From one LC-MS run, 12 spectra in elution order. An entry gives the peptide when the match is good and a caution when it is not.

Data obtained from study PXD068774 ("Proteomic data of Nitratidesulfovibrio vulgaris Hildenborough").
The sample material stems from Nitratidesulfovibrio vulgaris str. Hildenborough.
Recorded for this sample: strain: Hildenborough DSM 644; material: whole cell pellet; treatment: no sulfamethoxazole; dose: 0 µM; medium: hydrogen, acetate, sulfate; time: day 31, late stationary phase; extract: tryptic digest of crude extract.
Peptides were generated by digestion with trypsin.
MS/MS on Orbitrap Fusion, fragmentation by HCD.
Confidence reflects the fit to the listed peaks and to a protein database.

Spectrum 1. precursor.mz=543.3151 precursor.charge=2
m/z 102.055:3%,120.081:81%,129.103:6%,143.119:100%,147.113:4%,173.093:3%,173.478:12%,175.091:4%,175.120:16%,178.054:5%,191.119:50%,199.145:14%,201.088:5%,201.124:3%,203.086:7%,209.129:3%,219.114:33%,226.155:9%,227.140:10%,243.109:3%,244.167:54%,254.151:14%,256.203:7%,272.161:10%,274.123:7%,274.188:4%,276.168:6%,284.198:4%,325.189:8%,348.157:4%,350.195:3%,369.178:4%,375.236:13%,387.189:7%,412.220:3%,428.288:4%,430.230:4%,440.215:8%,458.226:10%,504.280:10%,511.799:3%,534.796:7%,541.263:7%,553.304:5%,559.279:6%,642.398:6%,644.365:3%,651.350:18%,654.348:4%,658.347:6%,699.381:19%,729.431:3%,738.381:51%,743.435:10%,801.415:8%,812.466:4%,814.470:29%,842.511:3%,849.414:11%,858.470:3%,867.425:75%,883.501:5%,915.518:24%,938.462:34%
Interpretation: [Carbamidomethyl]-ITASIDAIPK
Match confidence: good
Modifications: carbamidomethylation on the N-terminus; Elemental formula: C48H84N12O16; Monoisotopic mass: 1084.6128 Da; Protein: D-lactate dehydrogenase (cytochrome) (DVU_0253, Q72FG1); Protein positions: 349-358; Residues whose order the peaks leave open: I5-D6, A7-I8
Peak labels: y1-H2O (129.103), a1 (143.119), y1 (147.113), y2-H2O (226.155), y2-NH3 (227.140), y2 (244.167), b2-H2O (254.151), b2 (272.161), b3-H2O (325.189), ASID internal (387.189), b4-H2O (412.220), y4 (428.288), b4 (430.230), b6 (658.347), y7 (743.435), y8 (814.470), y9 (915.518)

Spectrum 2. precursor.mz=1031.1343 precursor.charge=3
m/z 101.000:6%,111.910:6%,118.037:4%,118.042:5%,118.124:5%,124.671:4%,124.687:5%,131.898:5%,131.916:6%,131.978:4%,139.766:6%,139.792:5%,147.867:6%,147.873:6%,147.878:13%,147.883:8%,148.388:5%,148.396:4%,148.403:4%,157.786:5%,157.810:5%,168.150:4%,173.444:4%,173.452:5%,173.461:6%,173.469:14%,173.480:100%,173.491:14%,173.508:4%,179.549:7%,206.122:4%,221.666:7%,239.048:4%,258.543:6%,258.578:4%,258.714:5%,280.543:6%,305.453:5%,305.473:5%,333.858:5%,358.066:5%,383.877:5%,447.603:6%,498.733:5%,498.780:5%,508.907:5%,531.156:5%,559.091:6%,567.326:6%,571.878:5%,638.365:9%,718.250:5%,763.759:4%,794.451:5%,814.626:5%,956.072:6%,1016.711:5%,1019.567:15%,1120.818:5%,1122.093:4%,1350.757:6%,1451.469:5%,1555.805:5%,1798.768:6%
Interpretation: APGEEGADATGAAEAASGDADDAAPQGVAPTPPR as its M+1 isotope
Match confidence: tentative
Peak labels: y5 (567.326), y6 (638.365), y8 (794.451), y10 (1019.567)

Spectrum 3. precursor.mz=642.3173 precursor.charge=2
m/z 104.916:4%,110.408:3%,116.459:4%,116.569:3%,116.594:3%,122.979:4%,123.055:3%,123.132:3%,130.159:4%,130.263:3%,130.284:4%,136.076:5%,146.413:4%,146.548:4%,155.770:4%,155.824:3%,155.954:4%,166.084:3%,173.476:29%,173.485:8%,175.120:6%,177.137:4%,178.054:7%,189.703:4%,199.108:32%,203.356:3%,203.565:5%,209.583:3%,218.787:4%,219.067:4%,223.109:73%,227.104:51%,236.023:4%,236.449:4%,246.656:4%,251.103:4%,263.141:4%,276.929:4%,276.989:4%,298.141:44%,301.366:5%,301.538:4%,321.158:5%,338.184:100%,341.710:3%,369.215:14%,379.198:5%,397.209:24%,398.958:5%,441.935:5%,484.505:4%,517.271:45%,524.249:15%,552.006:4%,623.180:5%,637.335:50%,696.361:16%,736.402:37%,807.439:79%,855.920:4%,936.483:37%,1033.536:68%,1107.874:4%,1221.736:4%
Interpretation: SYPEAVIADYR
Match confidence: firm
Modifications: none; Elemental formula: C58H86N14O19; Monoisotopic mass: 1282.6194 Da; Protein: Ferrous iron transport protein B (feoB, Q728N2); Protein positions: 252-262; Termini: one end was not made by the enzyme; Residues whose order the peaks leave open: S1-Y2, A8-D9
Peak labels: imm(Y) (136.076), y1 (175.120), PE-CO internal (199.108), a2 (223.109), PE internal (227.104), b2 (251.103), PEA internal (298.141), y2-NH3 (321.158), y2 (338.184), PEAV internal (397.209), y9++ (517.271), y4 (524.249), y5 (637.335), y6 (736.402), y7 (807.439), y8 (936.483), y9 (1033.536)

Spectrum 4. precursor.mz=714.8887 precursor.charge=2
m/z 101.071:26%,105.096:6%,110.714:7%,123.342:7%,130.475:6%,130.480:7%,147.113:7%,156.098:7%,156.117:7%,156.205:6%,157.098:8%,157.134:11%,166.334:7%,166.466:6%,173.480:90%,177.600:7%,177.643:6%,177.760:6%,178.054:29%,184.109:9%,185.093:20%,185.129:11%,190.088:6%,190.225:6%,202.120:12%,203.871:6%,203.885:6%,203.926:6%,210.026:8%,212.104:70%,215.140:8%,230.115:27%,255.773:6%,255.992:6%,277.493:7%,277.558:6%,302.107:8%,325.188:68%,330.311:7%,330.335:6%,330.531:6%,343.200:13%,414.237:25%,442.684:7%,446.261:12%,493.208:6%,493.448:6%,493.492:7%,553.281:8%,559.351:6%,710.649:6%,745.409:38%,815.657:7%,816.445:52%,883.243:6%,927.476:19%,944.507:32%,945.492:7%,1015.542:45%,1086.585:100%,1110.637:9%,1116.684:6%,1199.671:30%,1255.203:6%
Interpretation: [Carbamidomethyl]-ATIAAQAGEIEGLK
Match confidence: fair
Peak labels: a1 (101.071), y1 (147.113), IA-CO internal (157.134), IA internal (185.129), a2 (202.120), b2-H2O (212.104), TI internal (215.140), b2 (230.115), b3-H2O (325.188), b3 (343.200), b4 (414.237), y4 (446.261), y5 (559.351), y7 (745.409), y8 (816.445), y9-NH3 (927.476), y9 (944.507), y10 (1015.542), y11 (1086.585), y12 (1199.671)

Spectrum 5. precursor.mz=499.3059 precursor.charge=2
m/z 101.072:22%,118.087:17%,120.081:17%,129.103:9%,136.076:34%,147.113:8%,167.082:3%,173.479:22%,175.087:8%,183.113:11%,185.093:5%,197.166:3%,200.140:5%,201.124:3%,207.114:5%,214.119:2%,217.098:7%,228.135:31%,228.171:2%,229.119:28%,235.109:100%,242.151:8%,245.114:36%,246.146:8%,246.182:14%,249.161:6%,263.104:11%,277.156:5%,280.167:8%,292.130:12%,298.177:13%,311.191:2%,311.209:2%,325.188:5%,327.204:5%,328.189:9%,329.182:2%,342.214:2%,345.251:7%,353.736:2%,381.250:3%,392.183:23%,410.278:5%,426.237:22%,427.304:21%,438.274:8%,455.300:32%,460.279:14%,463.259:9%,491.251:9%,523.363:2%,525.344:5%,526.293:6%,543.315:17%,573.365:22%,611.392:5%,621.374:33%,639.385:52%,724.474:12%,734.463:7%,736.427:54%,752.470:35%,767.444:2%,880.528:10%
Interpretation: KVNIPSLQV
Match confidence: firm
Modifications: none; Elemental formula: C45H80N12O13; Monoisotopic mass: 996.5968 Da; Protein: Small ribosomal subunit protein uS4 (rpsD, Q72CF5); Protein positions: 131-139; Termini: one end was not made by the enzyme; Residues whose order the peaks leave open: K1-V2, P5-S6
Peak labels: imm(Q) (101.072), y1 (118.087), y2-H2O (228.135), b2 (228.171), y2-NH3 (229.119), y2 (246.146), IPS-H2O internal (280.167), IPS internal (298.177), b6-H2O++ (311.191), b3-NH3 (325.188), VNI internal (327.204), SLQ internal (329.182), b3 (342.214), PSLQ internal (426.237), a4 (427.304), b4-NH3 (438.274), b4 (455.300), y5-NH3 (526.293), y5 (543.315), a6 (611.392), b6-H2O (621.374), b6 (639.385), a7 (724.474), b7-H2O (734.463), b7 (752.470), b8 (880.528)

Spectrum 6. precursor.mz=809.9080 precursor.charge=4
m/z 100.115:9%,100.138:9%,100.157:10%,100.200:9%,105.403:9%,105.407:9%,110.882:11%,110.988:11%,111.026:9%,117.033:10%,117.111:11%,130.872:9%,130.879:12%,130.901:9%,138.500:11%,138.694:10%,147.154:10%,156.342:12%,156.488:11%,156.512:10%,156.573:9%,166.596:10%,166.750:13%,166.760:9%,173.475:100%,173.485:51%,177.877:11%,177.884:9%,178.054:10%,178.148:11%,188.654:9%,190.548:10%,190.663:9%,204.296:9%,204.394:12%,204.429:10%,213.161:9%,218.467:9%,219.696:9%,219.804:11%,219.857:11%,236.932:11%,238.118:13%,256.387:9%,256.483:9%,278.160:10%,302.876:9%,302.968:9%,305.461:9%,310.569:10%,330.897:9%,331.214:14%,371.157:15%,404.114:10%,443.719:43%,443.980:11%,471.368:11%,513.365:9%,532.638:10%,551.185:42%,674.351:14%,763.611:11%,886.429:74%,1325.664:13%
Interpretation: VLATQSTAAATPSADSAQPAAPGTALPDALEDAR as its M+1 isotope
Match confidence: tentative
Peak labels: b2 (213.161), y8++ (443.719), y6 (674.351), y8 (886.429)

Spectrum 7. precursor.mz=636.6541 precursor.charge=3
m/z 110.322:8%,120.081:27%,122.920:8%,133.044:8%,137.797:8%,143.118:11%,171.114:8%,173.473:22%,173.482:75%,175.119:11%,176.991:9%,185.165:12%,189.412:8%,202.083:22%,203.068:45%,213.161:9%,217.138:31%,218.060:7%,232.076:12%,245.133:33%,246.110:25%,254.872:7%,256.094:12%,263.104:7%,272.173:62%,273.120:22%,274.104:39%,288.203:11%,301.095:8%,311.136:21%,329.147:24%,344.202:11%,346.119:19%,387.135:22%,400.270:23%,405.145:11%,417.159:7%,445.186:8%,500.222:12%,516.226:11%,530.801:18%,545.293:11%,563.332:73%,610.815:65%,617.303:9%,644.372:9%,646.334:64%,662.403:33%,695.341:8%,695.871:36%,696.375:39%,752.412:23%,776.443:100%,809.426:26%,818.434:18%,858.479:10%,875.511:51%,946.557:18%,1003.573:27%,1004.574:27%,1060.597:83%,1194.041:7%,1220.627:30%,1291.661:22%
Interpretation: SN[Deamidated]AMLVAC[Carbamidomethyl]GGAVNVYKPR
Match confidence: good
Modifications: deamidation on N2 and carbamidomethylation on C8; Elemental formula: C81H134N24O25S2; Monoisotopic mass: 1906.9393 Da; Protein: Adenylyl-sulphate reductase, alpha subunit (aprA, Q72DT2); Protein positions: 224-241; Residues whose order the peaks leave open: S1-N2
Peak labels: imm(C(cam)) (133.044), VA-CO internal (143.118), VA internal (171.114), y1 (175.119), LV-CO internal (185.165), b2 (203.068), LV internal (213.161), ML-CO internal (217.138), C[Carbamidomethyl]G internal (218.060), AC[Carbamidomethyl] internal (232.076), ML internal (245.133), a3 (246.110), b3-H2O (256.094), y2 (272.173), b3 (274.104), MLV internal (344.202), AC[Carbamidomethyl]GG internal (346.119), b4-H2O (387.135), y3 (400.270), b4 (405.145), b5-H2O (500.222), y10++ (530.801), y4 (563.332), y11++ (610.815), b6 (617.303), y12++ (646.334), y5 (662.403), y13++ (695.871), y13++ isotope (696.375), y14++ (752.412), y6 (776.443), y15-NH3++ (809.426), y7-NH3 (858.479), y7 (875.511), y8 (946.557), y9 (1003.573), y9 isotope (1004.574), y10 (1060.597), y11 (1220.627), y12 (1291.661)

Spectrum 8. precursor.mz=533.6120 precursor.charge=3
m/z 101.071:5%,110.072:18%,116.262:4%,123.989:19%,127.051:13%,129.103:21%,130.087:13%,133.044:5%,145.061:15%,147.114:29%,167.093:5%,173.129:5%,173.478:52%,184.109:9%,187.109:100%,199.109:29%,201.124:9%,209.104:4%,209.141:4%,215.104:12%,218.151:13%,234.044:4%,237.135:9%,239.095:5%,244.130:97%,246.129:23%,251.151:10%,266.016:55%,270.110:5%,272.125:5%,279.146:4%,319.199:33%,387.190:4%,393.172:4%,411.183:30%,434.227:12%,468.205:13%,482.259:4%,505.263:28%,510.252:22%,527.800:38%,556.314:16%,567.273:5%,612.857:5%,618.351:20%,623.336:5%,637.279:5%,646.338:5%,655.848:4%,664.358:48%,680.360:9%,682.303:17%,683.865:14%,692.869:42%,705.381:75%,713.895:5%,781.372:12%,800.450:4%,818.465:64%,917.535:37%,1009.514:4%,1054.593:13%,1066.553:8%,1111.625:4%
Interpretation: [Carbamidomethyl]-DVC[Carbamidomethyl]IHVISLADTAK
Match confidence: tentative
Alternative assignments: DVC[Carbamidomethyl]IH[Carbamidomethyl]VISLADTAK, speculative; D[Carbamidomethyl]VC[Carbamidomethyl]IHVISLADTAK, speculative
The doubt is over which residue is modified.
Peak labels, assuming the first: imm(H) (110.072), y1-H2O (129.103), y1-NH3 (130.087), imm(C(cam)) (133.044), a1 (145.061), y1 (147.114), y2-NH3 (201.124), y4-NH3++ (209.104), HV-CO internal (209.141), y2 (218.151), HV internal (237.135), a2 (244.130), IH internal (251.151), b2 (272.125), y3 (319.199), SLAD internal (387.190), C[Carbamidomethyl]IH internal (411.183), y4 (434.227), y5 (505.263), VC[Carbamidomethyl]IH internal (510.252), y10++ (527.800), y6 (618.351), y12-NH3++ (655.848), y12++ (664.358), b5 (682.303), y7 (705.381), y13++ (713.895), b6 (781.372), y8-H2O (800.450), y8 (818.465), y9 (917.535), y10 (1054.593)

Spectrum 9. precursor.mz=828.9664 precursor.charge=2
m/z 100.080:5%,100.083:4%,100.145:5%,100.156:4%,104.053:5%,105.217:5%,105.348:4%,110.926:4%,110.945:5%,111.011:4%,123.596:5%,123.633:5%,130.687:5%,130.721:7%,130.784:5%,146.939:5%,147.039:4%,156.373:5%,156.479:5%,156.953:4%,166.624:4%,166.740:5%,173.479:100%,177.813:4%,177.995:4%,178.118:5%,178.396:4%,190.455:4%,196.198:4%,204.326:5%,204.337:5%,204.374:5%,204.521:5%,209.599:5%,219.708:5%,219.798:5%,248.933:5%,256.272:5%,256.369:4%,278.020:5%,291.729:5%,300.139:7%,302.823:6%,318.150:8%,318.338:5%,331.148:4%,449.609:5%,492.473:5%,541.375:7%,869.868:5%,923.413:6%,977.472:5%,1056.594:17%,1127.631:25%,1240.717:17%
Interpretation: VSMVLAN[Deamidated]DITAPLAIK
Match confidence: fair
Peak labels: imm(M) (104.053), b3-H2O (300.139), b3 (318.150), y5 (541.375), y10 (1056.594), y11 (1127.631), y12 (1240.717)

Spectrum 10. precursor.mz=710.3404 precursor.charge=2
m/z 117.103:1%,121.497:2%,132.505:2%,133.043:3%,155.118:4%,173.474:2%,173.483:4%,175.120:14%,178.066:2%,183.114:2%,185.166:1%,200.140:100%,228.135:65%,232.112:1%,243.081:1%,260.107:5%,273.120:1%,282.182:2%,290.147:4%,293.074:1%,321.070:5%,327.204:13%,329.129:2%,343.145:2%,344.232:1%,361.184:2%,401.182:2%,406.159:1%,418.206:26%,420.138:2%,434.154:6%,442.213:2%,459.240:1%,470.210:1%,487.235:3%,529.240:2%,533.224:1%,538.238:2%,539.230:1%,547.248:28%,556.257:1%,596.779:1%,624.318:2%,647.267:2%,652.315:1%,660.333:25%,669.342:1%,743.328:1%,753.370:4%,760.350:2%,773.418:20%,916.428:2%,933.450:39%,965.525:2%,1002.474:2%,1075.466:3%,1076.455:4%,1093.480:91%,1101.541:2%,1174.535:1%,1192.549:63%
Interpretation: [Carbamidomethyl]-GLVC[Carbamidomethyl]C[Carbamidomethyl]LLEGADR
Match confidence: tentative
Peak labels: imm(C(cam)) (133.043), y1 (175.120), a2 (200.140), b2 (228.135), VC[Carbamidomethyl]-CO internal (232.112), VC[Carbamidomethyl] internal (260.107), y2-NH3 (273.120), y2 (290.147), C[Carbamidomethyl]C[Carbamidomethyl]-CO internal (293.074), C[Carbamidomethyl]C[Carbamidomethyl] internal (321.070), b3 (327.204), y3 (361.184), y4-NH3 (401.182), y4 (418.206), VC[Carbamidomethyl]C[Carbamidomethyl] internal (420.138), C[Carbamidomethyl]C[Carbamidomethyl]L internal (434.154), a4 (459.240), b4 (487.235), y5-H2O (529.240), LVC[Carbamidomethyl]C[Carbamidomethyl] internal (533.224), y9-H2O++ (538.238), y5 (547.248), y10++ (596.779), b5 (647.267), y6 (660.333), b6 (760.350), y7 (773.418), y8-NH3 (916.428), y8 (933.450), b8 (1002.474), y9-H2O (1075.466), y9-NH3 (1076.455), y9 (1093.480), y10-H2O (1174.535), y10 (1192.549)

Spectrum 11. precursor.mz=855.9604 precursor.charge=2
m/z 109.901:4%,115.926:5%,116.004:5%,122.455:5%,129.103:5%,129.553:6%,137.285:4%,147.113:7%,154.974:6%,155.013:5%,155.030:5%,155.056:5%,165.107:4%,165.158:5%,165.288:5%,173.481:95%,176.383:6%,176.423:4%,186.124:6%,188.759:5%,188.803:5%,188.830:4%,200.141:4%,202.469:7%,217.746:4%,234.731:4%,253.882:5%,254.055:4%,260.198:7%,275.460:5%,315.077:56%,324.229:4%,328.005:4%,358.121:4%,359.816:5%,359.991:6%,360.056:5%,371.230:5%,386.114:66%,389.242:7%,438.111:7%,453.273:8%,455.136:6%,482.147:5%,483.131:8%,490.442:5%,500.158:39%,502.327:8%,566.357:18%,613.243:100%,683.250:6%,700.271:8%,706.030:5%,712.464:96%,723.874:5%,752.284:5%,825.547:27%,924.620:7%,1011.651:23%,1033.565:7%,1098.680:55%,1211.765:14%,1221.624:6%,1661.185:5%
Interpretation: C[Carbamidomethyl]GN[Ammonia-loss]ANLSSVIPILELK
Match confidence: fair
Peak labels: y1-H2O (129.103), y1 (147.113), y2 (260.198), b3 (315.077), IPI internal (324.229), a4 (358.121), y3-H2O (371.230), b4 (386.114), y3 (389.242), PILE internal (453.273), b5-H2O (482.147), b5-NH3 (483.131), b5 (500.158), y4 (502.327), PILEL internal (566.357), b6 (613.243), b7-NH3 (683.250), b7 (700.271), y6 (712.464), y7 (825.547), y8 (924.620), y9 (1011.651), y10 (1098.680), y11 (1211.765)

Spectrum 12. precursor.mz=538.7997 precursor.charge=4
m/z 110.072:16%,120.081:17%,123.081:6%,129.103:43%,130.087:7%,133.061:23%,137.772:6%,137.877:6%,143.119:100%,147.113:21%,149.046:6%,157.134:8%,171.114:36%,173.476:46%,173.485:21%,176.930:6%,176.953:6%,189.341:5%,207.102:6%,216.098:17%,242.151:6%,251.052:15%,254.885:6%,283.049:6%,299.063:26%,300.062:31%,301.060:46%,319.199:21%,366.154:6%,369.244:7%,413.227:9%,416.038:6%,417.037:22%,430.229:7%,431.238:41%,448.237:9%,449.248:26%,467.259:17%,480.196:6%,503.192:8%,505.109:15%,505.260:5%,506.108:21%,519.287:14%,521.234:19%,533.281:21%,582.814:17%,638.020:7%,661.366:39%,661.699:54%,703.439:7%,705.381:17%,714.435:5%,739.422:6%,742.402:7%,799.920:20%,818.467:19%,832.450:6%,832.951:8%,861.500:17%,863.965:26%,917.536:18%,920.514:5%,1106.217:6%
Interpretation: AVAALKDVC[Carbamidomethyl]IH[Carbamidomethyl]VISLADTAK
Match confidence: fair
Peak labels: imm(H) (110.072), y1-H2O (129.103), y1-NH3 (130.087), a2 (143.119), y1 (147.113), b2 (171.114), b3 (242.151), y3 (319.199), y5 (505.260), y18+++ (661.366), y18+++ isotope (661.699), y7 (705.381), y13++ (742.402), y14++ (799.920), y8 (818.467), y15++ (863.965), y9 (917.536), y16++ (920.514)